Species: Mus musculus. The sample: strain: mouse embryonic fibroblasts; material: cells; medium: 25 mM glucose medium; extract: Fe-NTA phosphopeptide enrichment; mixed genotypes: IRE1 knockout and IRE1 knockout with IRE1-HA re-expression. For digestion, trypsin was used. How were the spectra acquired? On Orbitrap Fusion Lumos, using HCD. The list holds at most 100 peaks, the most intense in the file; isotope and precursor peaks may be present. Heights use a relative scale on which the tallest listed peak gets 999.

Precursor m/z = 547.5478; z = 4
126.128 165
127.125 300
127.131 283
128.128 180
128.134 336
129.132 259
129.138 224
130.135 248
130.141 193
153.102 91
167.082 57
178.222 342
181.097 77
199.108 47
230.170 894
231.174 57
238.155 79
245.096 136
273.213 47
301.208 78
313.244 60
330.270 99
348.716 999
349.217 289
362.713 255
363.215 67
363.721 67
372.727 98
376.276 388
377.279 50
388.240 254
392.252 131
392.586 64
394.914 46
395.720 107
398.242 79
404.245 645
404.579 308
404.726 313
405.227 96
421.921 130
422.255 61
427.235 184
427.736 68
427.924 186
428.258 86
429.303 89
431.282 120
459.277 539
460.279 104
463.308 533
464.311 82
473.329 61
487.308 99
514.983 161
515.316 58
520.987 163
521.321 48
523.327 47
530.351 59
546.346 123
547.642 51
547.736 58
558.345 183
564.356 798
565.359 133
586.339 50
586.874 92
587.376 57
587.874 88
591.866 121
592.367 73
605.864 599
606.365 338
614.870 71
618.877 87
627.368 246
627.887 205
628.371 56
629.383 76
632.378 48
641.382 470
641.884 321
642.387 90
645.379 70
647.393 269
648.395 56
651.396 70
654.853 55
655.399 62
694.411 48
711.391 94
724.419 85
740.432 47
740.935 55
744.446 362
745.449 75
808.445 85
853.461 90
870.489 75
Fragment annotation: [(126.128, "reporter"), (127.125, "reporter"), (127.131, "reporter"), (128.128, "reporter"), (128.134, "reporter"), (129.132, "reporter"), (129.138, "reporter"), (130.135, "reporter"), (130.141, "reporter"), (230.170, "tag ion"), (231.174, "tag ion 13C"), (273.213, "a1"), (301.208, "b1"), (372.727, "y5-CH4SO^2"), (376.276, "y1"), (377.279, "y1 13C"), (388.240, "b2"), (395.720, "y5-H2O^2"), (404.726, "y5^2"), (405.227, "y5^2 13C"), (431.282, "a3"), (459.277, "b3"), (460.279, "b3 13C"), (463.308, "y2"), (464.311, "y2 13C"), (530.351, "a4"), (546.346, "y3-H2O"), (558.345, "b4"), (564.356, "y3"), (565.359, "y3 13C"), (586.874, "y7-CH4SO^2"), (587.376, "y7-CH4SO^2 13C"), (605.864, "b8-H3PO4^2"), (606.365, "b8-H3PO4^2 13C"), (618.877, "y7^2"), (627.368, "b5-H3PO4"), (628.371, "b5-H3PO4 13C"), (641.382, "b9-H3PO4^2"), (641.884, "b9-H3PO4^2 13C"), (642.387, "b9-H3PO4^2 13C2"), (647.393, "y4-CH4SO"), (648.395, "y4-CH4SO 13C"), (654.853, "b8^2"), (655.399, "internal-PEK[+229.1629]A"), (711.391, "y4"), (724.419, "b6-H3PO4"), (744.446, "y5-CH4SO"), (745.449, "y5-CH4SO 13C"), (808.445, "y5"), (853.461, "b7-H3PO4")]
Peptide matches: {"[+229.1629]-ASAVS[+79.9663]PEK[+229.1629]APM[+15.9949]TSK[+229.1629]": 0.99}
PTMs: a TMT 6/10/11-plex tag on the N-terminus, phosphorylation on S5, a TMT 6/10/11-plex tag on K8, oxidation on M11 and a TMT 6/10/11-plex tag on K14
Molecular formula: C83[13C]12H163N19[15N]3O31PS
Precursor mass error: -0.3 ppm
Intensity explained: 62%
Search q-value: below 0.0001
Source protein: Treacle protein (Tcof1, O08784)
Observed mass: 2186.162 Da